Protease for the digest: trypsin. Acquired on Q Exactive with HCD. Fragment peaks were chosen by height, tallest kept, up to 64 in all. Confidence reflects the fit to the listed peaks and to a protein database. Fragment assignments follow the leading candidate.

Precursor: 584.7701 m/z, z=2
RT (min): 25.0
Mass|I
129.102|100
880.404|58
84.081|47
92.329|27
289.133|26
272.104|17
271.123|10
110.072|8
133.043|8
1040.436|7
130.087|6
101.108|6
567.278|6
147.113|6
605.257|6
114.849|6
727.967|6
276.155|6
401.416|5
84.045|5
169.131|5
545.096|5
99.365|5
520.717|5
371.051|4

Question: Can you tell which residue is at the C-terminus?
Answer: Lysine (K).

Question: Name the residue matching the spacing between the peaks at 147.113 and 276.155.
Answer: The interval measures 129.042 and matches glutamate (E), residue mass 129.043.

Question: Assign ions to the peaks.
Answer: 129.102 y1-H2O, 880.404 y7, 84.081 imm K-NH3, 289.133 b2, 272.104 b2-NH3, 271.123 b2-H2O, 133.043 imm C(cam), 1040.436 y8, 130.087 y1-NH3, 101.108 a1, 567.278 y4, 147.113 y1, 605.257 internal PTDYQ, 276.155 y2, 84.045 imm E-H2O, 520.717 y8^2

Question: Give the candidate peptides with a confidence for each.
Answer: KC[Carbamidomethyl]PTDYQEK [99%]